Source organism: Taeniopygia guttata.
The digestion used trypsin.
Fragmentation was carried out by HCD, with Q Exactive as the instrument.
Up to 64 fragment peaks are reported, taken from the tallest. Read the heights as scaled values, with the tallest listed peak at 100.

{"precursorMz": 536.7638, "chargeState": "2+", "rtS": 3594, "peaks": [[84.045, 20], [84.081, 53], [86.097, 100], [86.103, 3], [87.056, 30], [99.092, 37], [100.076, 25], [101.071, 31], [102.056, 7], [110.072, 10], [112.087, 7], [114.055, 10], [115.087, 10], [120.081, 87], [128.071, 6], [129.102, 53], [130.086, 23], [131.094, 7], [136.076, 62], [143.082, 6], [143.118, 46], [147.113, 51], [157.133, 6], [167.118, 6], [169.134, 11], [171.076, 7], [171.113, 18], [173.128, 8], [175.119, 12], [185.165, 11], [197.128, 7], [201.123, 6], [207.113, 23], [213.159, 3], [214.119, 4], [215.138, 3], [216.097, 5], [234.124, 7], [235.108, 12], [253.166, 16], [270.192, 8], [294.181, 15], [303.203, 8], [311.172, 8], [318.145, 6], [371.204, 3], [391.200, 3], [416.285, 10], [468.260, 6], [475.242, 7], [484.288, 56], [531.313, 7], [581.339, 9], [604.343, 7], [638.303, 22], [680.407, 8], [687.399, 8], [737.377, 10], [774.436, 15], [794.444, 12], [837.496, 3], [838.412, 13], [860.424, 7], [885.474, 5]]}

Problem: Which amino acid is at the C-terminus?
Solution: R, arginine.

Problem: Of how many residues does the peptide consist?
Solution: Length: 8 residues.

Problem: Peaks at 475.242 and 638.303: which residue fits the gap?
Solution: Subtraction gives 163.061, which matches the residue mass of tyrosine (Y) (163.063).

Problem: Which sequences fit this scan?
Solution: YATVYWNR
Match probability: 0.99

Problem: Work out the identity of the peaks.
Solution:
- y1, 175.12
- y3, 475.24
- y4, 638.30
- y5, 737.38
- y6, 838.41
- b2, 235.11
- b3-18, 318.15
- a2, 207.11
- imm(N), 87.06
- imm(R-17), 112.09
- imm(Y), 136.08

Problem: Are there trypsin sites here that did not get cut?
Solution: None were missed.